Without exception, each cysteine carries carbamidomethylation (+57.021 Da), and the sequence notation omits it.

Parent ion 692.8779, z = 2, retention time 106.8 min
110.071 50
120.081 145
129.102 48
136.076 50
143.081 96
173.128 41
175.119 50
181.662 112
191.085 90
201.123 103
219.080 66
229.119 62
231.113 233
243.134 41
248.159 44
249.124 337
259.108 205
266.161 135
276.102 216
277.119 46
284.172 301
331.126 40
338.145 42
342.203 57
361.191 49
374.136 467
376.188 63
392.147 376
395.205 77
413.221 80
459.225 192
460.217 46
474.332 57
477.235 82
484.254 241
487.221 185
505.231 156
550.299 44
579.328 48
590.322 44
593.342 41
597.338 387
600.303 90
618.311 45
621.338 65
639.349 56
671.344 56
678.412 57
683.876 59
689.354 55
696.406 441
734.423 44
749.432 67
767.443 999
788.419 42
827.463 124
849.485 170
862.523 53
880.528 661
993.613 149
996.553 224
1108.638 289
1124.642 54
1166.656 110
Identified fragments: 284.172 (y2 +HK), 413.221 (y3 +E), 484.254 (y4 +A), 597.338 (y5 +L), 696.406 (y6 +V), 767.443 (y7 +A), 880.528 (y8 +L), 993.613 (y9 +L), 1108.638 (y10 +D), 277.119 (b2 +EF), 392.147 (b3 +D), 505.231 (b4 +L), 618.311 (b5 +L), 689.354 (b6 +A), 788.419 (b7 +V), 129.102 (y1-H2O), 266.161 (y2-H2O), 395.205 (y3-H2O), 579.328 (y5-H2O), 749.432 (y7-H2O), 862.523 (y8-H2O), 259.108 (b2-H2O), 374.136 (b3-H2O), 487.221 (b4-H2O), 600.303 (b5-H2O), 671.344 (b6-H2O), 249.124 (a2), 477.235 (a4), 590.322 (a5), 683.876 (parent-H2O 2+), 201.123 (int(DL-CO)), 229.119 (int(DL)), 338.145 (int(AEH)), 342.203 (int(DLL)), 376.188 (int(FDL)), 110.071 (imm H), 120.081 (imm F)
Call: EFDLLAVLAEHK [0.99]
Mods: none | Elemental formula: C64H101N15O19 | Theoretical neutral mass: 1383.7398 Da | Precursor error: +1.0 ppm | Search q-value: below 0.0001 | Taxon: Mycobacterium tuberculosis | Measured neutral mass: 1383.741 Da

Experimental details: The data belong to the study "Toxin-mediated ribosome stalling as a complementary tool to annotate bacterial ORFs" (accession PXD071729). The biological source of the sample is Mycobacterium tuberculosis H37Rv. The peptides come from proteins digested with trypsin. Instrument: Orbitrap Eclipse.